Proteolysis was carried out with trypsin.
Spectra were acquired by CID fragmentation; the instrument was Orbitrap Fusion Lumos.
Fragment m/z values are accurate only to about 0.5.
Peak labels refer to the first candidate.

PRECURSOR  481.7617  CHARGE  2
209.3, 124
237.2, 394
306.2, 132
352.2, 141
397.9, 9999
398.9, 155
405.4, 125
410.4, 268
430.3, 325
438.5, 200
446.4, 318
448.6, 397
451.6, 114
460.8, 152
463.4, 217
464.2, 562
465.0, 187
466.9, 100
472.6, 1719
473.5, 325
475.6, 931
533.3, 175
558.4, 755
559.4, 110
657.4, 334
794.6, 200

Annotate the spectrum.
430.3 y4; 558.4 y5 +Q; 657.4 y6 +V; 794.6 y7 +H; 397.9 y7^2+; 446.4 y8^2+ +P; 306.2 b3 +APH; 533.3 b5 +VQ; 472.6 precursor-H2O^2+; 559.4 y5 isotope

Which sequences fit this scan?
APHVQPSAR - very high, 99%